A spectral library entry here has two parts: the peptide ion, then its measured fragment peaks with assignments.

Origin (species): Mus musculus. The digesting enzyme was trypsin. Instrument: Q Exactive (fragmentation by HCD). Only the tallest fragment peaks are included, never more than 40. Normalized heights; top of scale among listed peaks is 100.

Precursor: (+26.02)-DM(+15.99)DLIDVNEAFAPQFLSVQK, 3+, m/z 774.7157
	206.12 [10%]
	206.13 [13%]
	213.09 [16%]
	214.12 [6%] internal VN
	226.08 [6%] internal NE-18
	226.12 [16%] internal PQ
	235.09 [7%]
	243.08 [10%]
	244.09 [17%] internal NE
	258.14 [9%] y2-17
	259.18 [9%]
	261.09 [26%] a2
	271.07 [14%] b2-18
	289.08 [14%] b2
	315.13 [8%] internal NEA
	344.20 [6%]
	373.19 [13%] internal PQF
	374.24 [7%] y3
	386.10 [6%] b3-18
	404.11 [100%] b3
	458.19 [8%] internal DVNE
	461.27 [21%] y4
	473.77 [17%] y8^2+
	486.27 [7%] internal PQFL
	489.20 [12%] a4
	517.20 [40%] b4
	529.22 [6%]
	574.35 [8%] y5
	630.28 [19%] b5
	654.36 [6%]
	715.37 [5%]
	721.42 [14%] y6
	745.31 [13%] b6
	844.38 [6%] b7
	946.53 [60%] y8
	1017.57 [17%] y9
	1087.46 [6%] b9
	1089.60 [6%]
	1164.64 [15%] y10
	1202.68 [9%]
ID confidence: 0.90